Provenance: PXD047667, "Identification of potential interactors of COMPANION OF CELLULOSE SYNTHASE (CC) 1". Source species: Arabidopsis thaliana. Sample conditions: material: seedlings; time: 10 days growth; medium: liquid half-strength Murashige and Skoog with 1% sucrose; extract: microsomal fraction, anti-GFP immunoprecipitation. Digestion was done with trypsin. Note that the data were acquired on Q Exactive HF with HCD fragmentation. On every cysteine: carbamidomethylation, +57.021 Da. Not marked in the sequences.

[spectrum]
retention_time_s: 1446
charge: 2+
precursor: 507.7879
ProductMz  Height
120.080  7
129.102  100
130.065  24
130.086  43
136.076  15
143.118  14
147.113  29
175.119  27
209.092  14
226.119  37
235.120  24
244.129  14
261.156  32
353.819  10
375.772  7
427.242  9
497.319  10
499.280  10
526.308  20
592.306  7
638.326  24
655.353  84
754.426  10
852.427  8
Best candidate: [Carbamyl]-RAVGVEVNK, probability 0.80
Fragment assignments: 129.102 (y1-H2O), 655.353 (b6), 130.086 (y1-NH3), 261.156 (y2), 147.113 (y1), 638.326 (b6-NH3), 526.308 (b5), 244.129 (y2-NH3), 499.280 (prec-NH3^2+), 754.426 (b7), 427.242 (b4)